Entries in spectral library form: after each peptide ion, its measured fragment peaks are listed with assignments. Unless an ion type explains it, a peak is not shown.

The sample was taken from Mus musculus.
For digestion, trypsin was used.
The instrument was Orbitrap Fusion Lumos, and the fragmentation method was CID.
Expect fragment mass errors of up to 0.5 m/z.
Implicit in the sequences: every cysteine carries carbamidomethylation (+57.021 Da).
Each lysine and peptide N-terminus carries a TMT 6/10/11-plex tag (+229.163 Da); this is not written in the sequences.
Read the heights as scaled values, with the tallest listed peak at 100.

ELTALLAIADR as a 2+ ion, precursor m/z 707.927
331.19   20 a(1), 344.18   12 y(3)-17, 359.24   63 b(1), 444.29   12 a(2),
457.30   10 y(4)-17, 472.30   41 b(2), 474.27   14 y(4), 545.25   25 y(5),
555.36   10 b(3)-18, 573.32   30 b(3), 644.38   58 b(4), 658.41   39 y(6),
698.91   75 precursor-18^2, 757.38   100 b(5), 758.46   10 b(5)+i, 771.38   25 y(7),
842.33   44 y(8), 870.48   64 b(6), 941.53   97 b(7), 943.54   78 y(9),
1054.53   35 b(8), 1056.71   87 y(10), 1125.59   17 b(9), 1240.75   100 b(10)
How sure: 99%

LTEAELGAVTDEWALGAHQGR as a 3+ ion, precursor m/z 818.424
472.22   22 b(7)^2, 497.21   16 y(4), 568.28   11 y(5), 625.22   38 y(6),
738.27   18 y(7), 773.25   24 b(5), 774.37   11 b(5)+i, 784.31   10 y(15)^2,
809.39   40 y(8), 810.33   14 y(8)+i, 886.33   16 b(6), 943.46   100 b(7) or b(16)^2,
986.51   9 a(8), 995.37   8 y(9), 1014.44   20 b(8), 1015.39   13 b(8)+i,
1113.57   22 b(9), 1114.53   10 b(9)+i, 1458.79   8 b(12)
How sure: 99%

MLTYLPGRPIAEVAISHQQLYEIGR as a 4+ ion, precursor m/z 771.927
345.12   8 y(3), 474.16   11 y(4) or b(2), 581.43   20 b(8)^2, 615.77   8 y(10)^2,
637.29   19 y(5), 672.21   6 y(11)^2, 722.13   8 b(11)^2, 736.61   65 b(18)^3,
738.28   15 b(4), 750.34   25 y(6), 751.29   8 y(6)+i, 777.87   57 b(12)-18^2 or b(12)-17^2,
779.17   17 b(19)^3, 786.34   14 b(12)^2, 835.77   29 b(13)^2, 851.35   22 b(5),
862.47   7 b(14)-18^2, 871.50   100 b(14)^2, 878.34   36 y(7), 879.36   7 y(7)+i,
908.95   8 y(24)^3, 914.29   30 y(16)^2 or b(22)^3, 928.16   43 b(15)^2, 962.66   47 y(17)^2,
971.62   68 b(16)^2, 989.41   9 y(8)-17, 1006.47   31 y(8), 1007.60   10 y(8)+i,
1040.14   7 b(17)^2, 1230.56   7 y(10)
How sure: 99%